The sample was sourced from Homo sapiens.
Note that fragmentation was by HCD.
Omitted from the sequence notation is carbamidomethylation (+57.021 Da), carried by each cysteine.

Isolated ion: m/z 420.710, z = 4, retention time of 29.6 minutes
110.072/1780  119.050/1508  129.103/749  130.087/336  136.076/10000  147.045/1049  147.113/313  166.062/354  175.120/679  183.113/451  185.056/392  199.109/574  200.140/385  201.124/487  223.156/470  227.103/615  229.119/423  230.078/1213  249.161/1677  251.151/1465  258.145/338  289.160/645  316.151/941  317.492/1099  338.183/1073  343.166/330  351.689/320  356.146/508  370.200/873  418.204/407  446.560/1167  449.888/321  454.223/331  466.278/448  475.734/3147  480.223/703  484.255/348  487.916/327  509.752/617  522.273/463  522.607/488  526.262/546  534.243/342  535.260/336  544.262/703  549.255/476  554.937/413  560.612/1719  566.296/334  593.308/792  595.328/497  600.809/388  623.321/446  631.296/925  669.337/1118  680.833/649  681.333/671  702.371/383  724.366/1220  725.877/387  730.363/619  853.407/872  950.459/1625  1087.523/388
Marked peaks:
175.120: y_1
338.183: y_2
466.278: y_3
595.328: y_4
199.109: y_4^3+
724.366: y_5
853.407: y_6
950.459: y_7
475.734: y_7^2+
317.492: y_7^3+
1087.523: y_8
544.262: y_8^2+
600.809: y_9^2+
669.337: y_10^2+
446.560: y_10^3+
725.877: y_11^2+
484.255: y_11^3+
522.273: y_12^3+
230.078: b_2
343.166: b_3
480.223: b_4
593.308: b_5
730.363: b_6
289.160: y_4-H2O^2+
418.204: y_6-H2O^2+
535.260: y_8-H2O^2+
702.371: a_6
560.612: precursor^3+
223.156: internal IH-CO
227.103: internal PE
251.151: internal IH
258.145: internal EK
356.146: internal PEE
110.072: immonium H
136.076: immonium Y
522.607: y_12^3+ M+1
Proposed peptide: DNIHLHPEEEKYR, high, 99%
Modifications: none
Chemical formula: C73H110N22O24
Intensity explained: 70%
Bond coverage: 12 of 12
Protein match: UBX domain-containing protein 6 (UBXN6, Q9BZV1)
Taxon: Homo sapiens
Residues whose order the peaks leave open: none